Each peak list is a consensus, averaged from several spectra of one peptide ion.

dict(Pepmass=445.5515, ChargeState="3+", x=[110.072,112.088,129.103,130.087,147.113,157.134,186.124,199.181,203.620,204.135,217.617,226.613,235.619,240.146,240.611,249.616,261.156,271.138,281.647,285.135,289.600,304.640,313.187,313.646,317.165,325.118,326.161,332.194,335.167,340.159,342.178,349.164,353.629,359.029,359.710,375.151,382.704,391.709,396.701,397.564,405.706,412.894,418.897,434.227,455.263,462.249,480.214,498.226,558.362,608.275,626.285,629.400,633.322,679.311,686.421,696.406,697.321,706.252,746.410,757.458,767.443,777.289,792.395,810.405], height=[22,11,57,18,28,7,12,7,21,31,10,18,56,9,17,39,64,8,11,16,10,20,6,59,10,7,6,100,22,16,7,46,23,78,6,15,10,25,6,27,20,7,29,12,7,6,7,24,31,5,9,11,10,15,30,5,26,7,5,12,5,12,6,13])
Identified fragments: 147.113 y1, 204.135 y2, 261.156 y3, 332.194 y4, 558.362 y6, 629.400 y7, 686.421 y8, 757.458 y9, 289.600 b4²⁺, 325.118 b5²⁺, 706.252 b6, 353.629 b6²⁺, 777.289 b7, 129.103 y1-H2O, 130.087 y1-NH3, 186.124 y2-H2O, 240.146 b2-CH4SO, 412.894 parent-H3PO4³⁺, 313.187 internal AGAI, 110.072 immonium H, 112.088 immonium R-NH3
Proposed sequence: RM[+15.9949]GH[+79.9663]AGAIIAGGK
Certainty: 0.99
Calculated monoisotopic mass: 1333.6326 Da; Bonds covered: 8 of 12; Order taken from the database: R1-H4

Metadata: Species of origin: Escherichia coli. The fragmentation method was HCD.